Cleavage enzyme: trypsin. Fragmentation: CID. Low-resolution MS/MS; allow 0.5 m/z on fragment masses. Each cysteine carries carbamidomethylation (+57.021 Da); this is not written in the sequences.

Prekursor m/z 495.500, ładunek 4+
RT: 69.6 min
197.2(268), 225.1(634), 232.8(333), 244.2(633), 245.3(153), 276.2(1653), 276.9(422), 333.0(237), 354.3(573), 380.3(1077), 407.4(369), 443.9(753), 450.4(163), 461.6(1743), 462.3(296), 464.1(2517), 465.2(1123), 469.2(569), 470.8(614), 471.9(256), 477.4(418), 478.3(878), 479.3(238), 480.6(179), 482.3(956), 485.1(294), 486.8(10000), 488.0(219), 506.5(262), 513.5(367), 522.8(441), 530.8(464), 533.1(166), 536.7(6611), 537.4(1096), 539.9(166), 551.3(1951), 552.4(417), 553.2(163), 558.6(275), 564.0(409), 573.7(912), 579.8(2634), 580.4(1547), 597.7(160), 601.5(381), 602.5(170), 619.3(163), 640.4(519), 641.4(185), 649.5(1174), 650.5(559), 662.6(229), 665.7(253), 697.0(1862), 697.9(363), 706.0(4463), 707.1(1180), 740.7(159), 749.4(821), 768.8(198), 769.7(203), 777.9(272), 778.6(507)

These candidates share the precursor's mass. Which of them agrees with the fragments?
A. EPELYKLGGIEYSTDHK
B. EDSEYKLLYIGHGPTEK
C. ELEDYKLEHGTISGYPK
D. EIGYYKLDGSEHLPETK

Choose C, ELEDYKLEHGTISGYPK.

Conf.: almost certain, 99%
Marked peaks:
y2	244.2
y4	464.1
y5	551.3
y5 2+	276.2
y11 2+	601.5
y14 3+	536.7
b2-H2O	225.1
b4-H2O	469.2
b12-H2O 2+	706.0
b13-H2O 2+	749.4
y5 iso1	552.4